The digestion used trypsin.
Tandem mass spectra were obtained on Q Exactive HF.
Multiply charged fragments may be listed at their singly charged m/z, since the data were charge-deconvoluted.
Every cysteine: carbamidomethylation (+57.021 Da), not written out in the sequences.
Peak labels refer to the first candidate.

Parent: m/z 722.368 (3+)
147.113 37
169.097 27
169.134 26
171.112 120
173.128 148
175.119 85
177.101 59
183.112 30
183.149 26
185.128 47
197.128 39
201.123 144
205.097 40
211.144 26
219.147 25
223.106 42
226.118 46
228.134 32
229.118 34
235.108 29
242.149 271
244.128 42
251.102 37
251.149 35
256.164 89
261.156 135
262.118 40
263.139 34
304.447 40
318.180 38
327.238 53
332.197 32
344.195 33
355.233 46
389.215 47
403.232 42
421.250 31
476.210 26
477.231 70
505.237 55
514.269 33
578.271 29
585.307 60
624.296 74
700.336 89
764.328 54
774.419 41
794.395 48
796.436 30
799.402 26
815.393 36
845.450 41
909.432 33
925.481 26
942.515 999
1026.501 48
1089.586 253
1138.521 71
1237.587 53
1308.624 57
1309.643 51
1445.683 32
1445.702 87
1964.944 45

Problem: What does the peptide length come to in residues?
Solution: Peptide length = 20 residues.

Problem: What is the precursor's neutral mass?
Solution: 2164.082 Da, obtained as 3 × (m/z − 1.00728).

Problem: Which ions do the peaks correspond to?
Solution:
147.113: y1
173.128: a2
183.112: b2-18
201.123: b2
244.128: y2-17
261.156: y2
318.180: int. GLF
477.231: y4
624.296: y5
794.395: y7
909.432: y8
1026.501: y19^2
1138.521: y10
1237.587: y11
1308.624: y12
1445.702: y13
1964.944: y18

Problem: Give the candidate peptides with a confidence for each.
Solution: ISYSGVLHAVTQDGLFSENK
Conf.: secure, 99%

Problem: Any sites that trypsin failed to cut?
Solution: The peptide contains none.